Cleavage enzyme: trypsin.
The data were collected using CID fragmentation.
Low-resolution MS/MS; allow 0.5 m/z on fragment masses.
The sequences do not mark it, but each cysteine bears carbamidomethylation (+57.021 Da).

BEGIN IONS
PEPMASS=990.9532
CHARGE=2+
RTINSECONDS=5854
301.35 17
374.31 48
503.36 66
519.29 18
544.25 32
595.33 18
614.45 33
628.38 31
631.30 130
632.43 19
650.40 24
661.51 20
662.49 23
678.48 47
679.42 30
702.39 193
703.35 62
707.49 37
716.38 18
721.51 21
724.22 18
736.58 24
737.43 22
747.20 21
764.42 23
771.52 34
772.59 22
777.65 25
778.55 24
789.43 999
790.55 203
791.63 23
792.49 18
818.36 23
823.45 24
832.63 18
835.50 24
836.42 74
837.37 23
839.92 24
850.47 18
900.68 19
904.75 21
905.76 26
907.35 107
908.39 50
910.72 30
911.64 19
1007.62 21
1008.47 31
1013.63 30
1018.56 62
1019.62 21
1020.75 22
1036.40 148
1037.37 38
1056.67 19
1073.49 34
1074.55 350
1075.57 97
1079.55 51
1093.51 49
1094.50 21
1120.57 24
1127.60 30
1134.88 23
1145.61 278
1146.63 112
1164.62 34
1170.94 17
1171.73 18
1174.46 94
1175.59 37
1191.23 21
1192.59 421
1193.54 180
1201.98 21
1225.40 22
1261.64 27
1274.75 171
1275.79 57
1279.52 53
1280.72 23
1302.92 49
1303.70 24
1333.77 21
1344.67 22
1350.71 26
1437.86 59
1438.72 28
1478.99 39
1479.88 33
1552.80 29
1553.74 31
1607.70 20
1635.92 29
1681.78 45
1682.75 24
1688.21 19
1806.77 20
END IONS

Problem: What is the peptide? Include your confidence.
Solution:
1) IWEDYEAEGVSAQEQAR (very strong)

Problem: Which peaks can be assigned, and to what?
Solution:
y7+	789.43
b10+	1192.59
y10+	1074.55
y11+	1145.61
y7+ isotope	790.55
y6+	702.39
b10+ isotope	1193.54
y12+	1274.75
b8+	1036.40
y5+	631.30
y11+ isotope	1146.63
b7+	907.35
y10+ isotope	1075.57
b10-H2O+	1174.46
b6+	836.42
y4+	503.36
y6+ isotope	703.35
b8-H2O+	1018.56
y13+	1437.86
y12+ isotope	1275.79
b11+	1279.52
b7+ isotope	908.39
b9+	1093.51
y3+	374.31
y15+	1681.78
b8+ isotope	1037.37
b10-H2O+ isotope	1175.59
b5+	707.49
y7-H2O+	771.52
b4+	544.25
a8+	1008.47
y14+ isotope	1553.74
y11-H2O+	1127.60
y14+	1552.80
y13+ isotope	1438.72
b11-H2O+	1261.64
b12+	1350.71
y15+ isotope	1682.75
b6+ isotope	837.37
b6-H2O+	818.36
b11+ isotope	1280.72
y7-H2O+ isotope	772.59
b8-H2O+ isotope	1019.62
b9+ isotope	1094.50
b14+	1607.70
b16+	1806.77
y5+ isotope	632.43

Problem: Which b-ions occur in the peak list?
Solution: b4, b5, b6, b7, b8, b9, b10, b11, b12, b14 and b16.